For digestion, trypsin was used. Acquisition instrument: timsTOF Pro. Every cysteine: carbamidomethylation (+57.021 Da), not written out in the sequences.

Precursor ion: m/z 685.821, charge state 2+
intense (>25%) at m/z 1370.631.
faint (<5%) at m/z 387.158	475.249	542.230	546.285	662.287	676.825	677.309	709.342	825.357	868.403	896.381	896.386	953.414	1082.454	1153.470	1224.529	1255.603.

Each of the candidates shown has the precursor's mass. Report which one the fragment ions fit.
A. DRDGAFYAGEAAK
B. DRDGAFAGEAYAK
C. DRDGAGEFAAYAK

The answer is A.

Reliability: 99%
Fragment matches:
475.249 y5
546.285 y6
709.342 y7
1255.603 y12
387.158 b3
662.287 b6
825.357 b7
896.386 b8
953.414 b9
1082.454 b10
1153.470 b11
1224.529 b12
676.825 precursor-H2O^2
677.309 precursor-NH3^2
1370.631 precursor